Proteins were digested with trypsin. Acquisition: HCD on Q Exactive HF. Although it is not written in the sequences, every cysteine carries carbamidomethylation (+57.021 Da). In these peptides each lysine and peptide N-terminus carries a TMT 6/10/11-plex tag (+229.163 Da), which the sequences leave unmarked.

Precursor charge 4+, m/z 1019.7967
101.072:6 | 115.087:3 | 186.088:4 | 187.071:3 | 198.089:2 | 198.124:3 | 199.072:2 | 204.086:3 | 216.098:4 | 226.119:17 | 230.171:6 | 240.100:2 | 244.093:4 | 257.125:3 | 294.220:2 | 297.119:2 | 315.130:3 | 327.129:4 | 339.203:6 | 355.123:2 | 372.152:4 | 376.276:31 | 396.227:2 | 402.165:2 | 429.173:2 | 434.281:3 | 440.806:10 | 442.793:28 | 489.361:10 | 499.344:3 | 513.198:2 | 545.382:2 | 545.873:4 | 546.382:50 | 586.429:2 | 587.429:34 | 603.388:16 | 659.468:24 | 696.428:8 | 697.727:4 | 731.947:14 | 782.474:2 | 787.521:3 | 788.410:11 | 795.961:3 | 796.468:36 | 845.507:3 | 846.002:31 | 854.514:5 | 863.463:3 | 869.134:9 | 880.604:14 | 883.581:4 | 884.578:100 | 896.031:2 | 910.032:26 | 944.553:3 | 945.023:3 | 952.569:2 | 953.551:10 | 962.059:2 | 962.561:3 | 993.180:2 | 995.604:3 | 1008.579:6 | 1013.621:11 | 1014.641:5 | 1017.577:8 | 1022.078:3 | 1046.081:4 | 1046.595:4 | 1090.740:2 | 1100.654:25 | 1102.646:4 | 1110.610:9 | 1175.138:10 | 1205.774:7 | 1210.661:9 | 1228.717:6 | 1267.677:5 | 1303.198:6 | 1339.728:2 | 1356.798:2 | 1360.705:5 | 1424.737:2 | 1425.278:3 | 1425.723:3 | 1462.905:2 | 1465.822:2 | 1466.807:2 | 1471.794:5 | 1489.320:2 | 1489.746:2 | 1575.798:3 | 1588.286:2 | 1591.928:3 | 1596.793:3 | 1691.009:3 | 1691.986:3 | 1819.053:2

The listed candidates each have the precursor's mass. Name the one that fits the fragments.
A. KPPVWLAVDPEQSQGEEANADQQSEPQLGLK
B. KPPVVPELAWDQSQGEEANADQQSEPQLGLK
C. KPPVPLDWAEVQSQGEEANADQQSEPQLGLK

C (KPPVPLDWAEVQSQGEEANADQQSEPQLGLK). For the b and y ions, the match counts are 30 for A, 32 for B and 38 for C.

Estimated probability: 99%
Fragment ions: y1 = 376.28; y2 = 489.36; y3 = 546.38; y4 = 659.47; y5 = 787.52; y6 = 884.58; y6 2+ = 442.79; y7 = 1013.62; y8 = 1100.65; y9 = 1228.72; y11 = 1471.79; b1 = 587.43; b1 2+ = 294.22; b4 = 880.60; b4 2+ = 440.81; b6 = 1090.74; b6 2+ = 545.87; b7 = 1205.77; b7 2+ = 603.39; b8 2+ = 696.43; b9 2+ = 731.95; b10 = 1591.93; b10 2+ = 796.47; b11 = 1691.01; b11 2+ = 846.00; b12 = 1819.05; b12 2+ = 910.03; b13 2+ = 953.55; b14 2+ = 1017.58; b15 2+ = 1046.08; b16 2+ = 1110.61; b17 2+ = 1175.14; b18 2+ = 1210.66; b19 2+ = 1267.68; b20 2+ = 1303.20; b21 2+ = 1360.71; b22 2+ = 1424.74; b25 2+ = 1596.79; y6-NH3 2+ = 434.28; y7-H2O = 995.60; b13-H2O 2+ = 944.55; b14-H2O 2+ = 1008.58; b25-NH3 2+ = 1588.29; int. QG = 186.09; int. GE = 187.07; int. QS-H2O = 198.09; int. PQ-CO = 198.12; int. QS = 216.10; int. PQ = 226.12; int. DQ = 244.09; int. QQ = 257.13; int. QGE-H2O = 297.12; int. QGE = 315.13; int. PQL = 339.20; int. DQQ = 372.15; int. PQLG = 396.23; int. SQGE = 402.17; int. NADQ = 429.17; imm(Q) = 101.07; intact tag = 230.17